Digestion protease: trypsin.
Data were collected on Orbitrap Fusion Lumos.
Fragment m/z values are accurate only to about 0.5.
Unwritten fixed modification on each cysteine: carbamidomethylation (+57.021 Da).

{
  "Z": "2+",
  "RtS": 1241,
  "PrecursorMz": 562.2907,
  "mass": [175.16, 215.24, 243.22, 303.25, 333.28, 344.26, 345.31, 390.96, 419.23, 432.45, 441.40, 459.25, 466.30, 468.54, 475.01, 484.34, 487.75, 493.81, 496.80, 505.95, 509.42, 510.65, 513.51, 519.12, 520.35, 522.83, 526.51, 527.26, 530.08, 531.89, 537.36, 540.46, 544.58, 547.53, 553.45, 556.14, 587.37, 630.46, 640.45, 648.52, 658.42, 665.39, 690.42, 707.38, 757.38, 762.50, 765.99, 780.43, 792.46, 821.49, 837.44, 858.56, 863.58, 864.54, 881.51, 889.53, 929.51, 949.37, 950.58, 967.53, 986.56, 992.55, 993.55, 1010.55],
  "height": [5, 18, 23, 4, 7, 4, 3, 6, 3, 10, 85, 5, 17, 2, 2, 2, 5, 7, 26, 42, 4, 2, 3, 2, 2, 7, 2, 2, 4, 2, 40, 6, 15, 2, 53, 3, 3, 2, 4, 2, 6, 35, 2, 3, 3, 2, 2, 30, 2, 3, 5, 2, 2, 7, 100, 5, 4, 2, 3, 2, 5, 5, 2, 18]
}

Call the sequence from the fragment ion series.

The precursor ion at m/z 562.2907 carries charge 2+, so its neutral mass is 1122.567 Da.

Stepping through the y ions from the C-terminus, beginning from water plus a proton (19.018):
y1 175.16: +156.14 = R
y2 303.25: +128.09 = K/Q
y3 466.30: +163.05 = Y
y4 537.36: +71.06 = A
y5 665.39: +128.03 = K/Q
y6 780.43: +115.04 = D
y7 881.51: +101.08 = T
y8 1010.55: +129.04 = E
Remaining mass between the last y ion and MH+: 113.02 = L/I

b ions in order from the N-terminus, measured from a proton (1.007):
b2 243.22: +242.21 = a mass that would fit E + L/I, or K/Q + N
b3 344.26: +101.04 = T
b4 459.25: +114.99 = D
b5 587.37: +128.12 = K/Q
b6 658.42: +71.05 = A
b7 821.49: +163.07 = Y
Mass difference, last b ion to MH+ minus H2O: 284.07 = a mass that would fit F + H, or H + M(+15.99), or K/Q + R

matched_peptide = LETDKAYQR; calculated_mass = 1122.567 Da. These steps cannot tell L from I or K from Q.

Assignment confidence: confident
Assigned peaks: 881.51 [y7], 441.40 [y7++], 553.45 [prec-H2O++], 505.95 [y8++], 537.36 [y4], 665.39 [y5], 780.43 [y6], 496.80 [y8-H2O++], 243.22 [b2], 1010.55 [y8], 215.24 [a2], 466.30 [y3], 432.45 [y7-H2O++], 333.28 [y5++], 864.54 [y7-NH3], 658.42 [b6], 459.25 [b4], 992.55 [y8-H2O], 175.16 [y1], 303.25 [y2], 344.26 [b3], 640.45 [b6-H2O], 587.37 [b5], 821.49 [b7], 863.58 [y7-H2O], 520.35 [y4-NH3], 762.50 [y6-H2O]